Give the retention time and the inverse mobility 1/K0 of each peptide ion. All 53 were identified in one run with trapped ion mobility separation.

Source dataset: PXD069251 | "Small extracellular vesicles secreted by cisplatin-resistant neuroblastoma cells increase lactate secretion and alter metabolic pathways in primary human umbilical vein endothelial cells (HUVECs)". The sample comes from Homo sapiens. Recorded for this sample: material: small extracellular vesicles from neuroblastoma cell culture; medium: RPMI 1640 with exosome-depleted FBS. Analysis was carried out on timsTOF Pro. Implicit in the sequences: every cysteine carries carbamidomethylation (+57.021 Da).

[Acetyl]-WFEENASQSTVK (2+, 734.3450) RT 27.1 min; 1/K0 = 1.032
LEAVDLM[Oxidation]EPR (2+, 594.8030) RT 25.1 min; 1/K0 = 0.880
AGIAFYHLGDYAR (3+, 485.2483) RT 32.8 min; 1/K0 = 0.800
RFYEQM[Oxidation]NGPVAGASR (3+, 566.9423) RT 14.1 min; 1/K0 = 0.779
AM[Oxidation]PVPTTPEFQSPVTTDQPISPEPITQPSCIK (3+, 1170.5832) RT 41.7 min; 1/K0 = 1.123
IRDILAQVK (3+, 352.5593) RT 21.9 min; 1/K0 = 0.728
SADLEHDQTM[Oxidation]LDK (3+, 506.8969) RT 13.3 min; 1/K0 = 0.783
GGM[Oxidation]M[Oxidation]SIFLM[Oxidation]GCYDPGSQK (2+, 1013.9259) RT 31.7 min; 1/K0 = 1.131
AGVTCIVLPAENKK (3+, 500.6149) RT 23.8 min; 1/K0 = 0.795
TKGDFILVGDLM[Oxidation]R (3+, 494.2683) RT 33.4 min; 1/K0 = 0.806
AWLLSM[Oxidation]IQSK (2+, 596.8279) RT 36.8 min; 1/K0 = 0.926
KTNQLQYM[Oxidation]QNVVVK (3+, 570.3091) RT 17.5 min; 1/K0 = 0.826
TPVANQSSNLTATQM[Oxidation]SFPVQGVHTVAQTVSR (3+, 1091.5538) RT 34.0 min; 1/K0 = 1.101
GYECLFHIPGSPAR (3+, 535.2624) RT 35.7 min; 1/K0 = 0.823
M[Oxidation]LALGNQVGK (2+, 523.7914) RT 18.0 min; 1/K0 = 0.844
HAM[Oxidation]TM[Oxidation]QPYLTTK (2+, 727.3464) RT 11.6 min; 1/K0 = 0.974
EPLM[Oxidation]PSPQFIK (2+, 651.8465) RT 29.2 min; 1/K0 = 0.930
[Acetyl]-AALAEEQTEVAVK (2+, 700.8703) RT 34.3 min; 1/K0 = 0.982
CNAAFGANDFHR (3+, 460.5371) RT 17.3 min; 1/K0 = 0.792
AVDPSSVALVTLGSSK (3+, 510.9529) RT 37.2 min; 1/K0 = 0.843
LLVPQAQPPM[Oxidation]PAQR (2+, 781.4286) RT 26.1 min; 1/K0 = 1.016
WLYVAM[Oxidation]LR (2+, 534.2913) RT 36.5 min; 1/K0 = 0.876
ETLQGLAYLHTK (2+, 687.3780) RT 27.5 min; 1/K0 = 1.028
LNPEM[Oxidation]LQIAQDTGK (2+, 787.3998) RT 27.8 min; 1/K0 = 1.017
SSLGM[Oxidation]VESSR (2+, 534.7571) RT 12.3 min; 1/K0 = 0.854
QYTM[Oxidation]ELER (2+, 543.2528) RT 13.7 min; 1/K0 = 0.899
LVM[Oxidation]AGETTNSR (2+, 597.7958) RT 10.1 min; 1/K0 = 0.898
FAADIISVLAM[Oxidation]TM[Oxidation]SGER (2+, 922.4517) RT 49.5 min; 1/K0 = 1.098
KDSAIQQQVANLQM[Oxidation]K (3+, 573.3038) RT 20.4 min; 1/K0 = 0.780
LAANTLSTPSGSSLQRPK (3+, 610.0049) RT 19.9 min; 1/K0 = 0.891
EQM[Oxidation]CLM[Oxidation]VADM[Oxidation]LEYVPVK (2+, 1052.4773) RT 38.6 min; 1/K0 = 1.171
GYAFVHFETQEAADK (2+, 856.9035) RT 27.9 min; 1/K0 = 1.070
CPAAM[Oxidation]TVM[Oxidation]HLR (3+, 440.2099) RT 11.9 min; 1/K0 = 0.772
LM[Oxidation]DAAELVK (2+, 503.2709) RT 21.0 min; 1/K0 = 0.872
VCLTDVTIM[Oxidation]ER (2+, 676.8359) RT 29.0 min; 1/K0 = 0.948
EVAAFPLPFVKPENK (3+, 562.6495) RT 41.0 min; 1/K0 = 0.885
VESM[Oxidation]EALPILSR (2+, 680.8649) RT 32.5 min; 1/K0 = 0.947
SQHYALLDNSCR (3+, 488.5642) RT 17.2 min; 1/K0 = 0.769
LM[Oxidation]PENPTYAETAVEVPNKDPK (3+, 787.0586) RT 25.5 min; 1/K0 = 1.021
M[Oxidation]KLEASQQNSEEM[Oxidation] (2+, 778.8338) RT 9.8 min; 1/K0 = 1.005
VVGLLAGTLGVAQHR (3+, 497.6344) RT 34.1 min; 1/K0 = 0.855
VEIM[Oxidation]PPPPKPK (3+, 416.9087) RT 13.9 min; 1/K0 = 0.775
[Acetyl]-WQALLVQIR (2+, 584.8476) RT 43.9 min; 1/K0 = 0.901
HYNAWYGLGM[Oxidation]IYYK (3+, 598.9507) RT 37.1 min; 1/K0 = 0.865
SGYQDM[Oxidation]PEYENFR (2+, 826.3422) RT 23.3 min; 1/K0 = 1.022
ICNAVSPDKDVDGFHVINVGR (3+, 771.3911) RT 30.3 min; 1/K0 = 0.992
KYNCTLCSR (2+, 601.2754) RT 9.6 min; 1/K0 = 0.905
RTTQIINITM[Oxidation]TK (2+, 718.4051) RT 19.4 min; 1/K0 = 1.005
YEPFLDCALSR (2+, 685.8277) RT 36.9 min; 1/K0 = 0.962
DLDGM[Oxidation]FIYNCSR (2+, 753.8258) RT 32.1 min; 1/K0 = 0.987
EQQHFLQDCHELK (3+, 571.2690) RT 15.9 min; 1/K0 = 0.837
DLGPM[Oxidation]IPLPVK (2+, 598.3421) RT 40.3 min; 1/K0 = 0.883
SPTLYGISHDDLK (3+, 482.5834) RT 25.2 min; 1/K0 = 0.810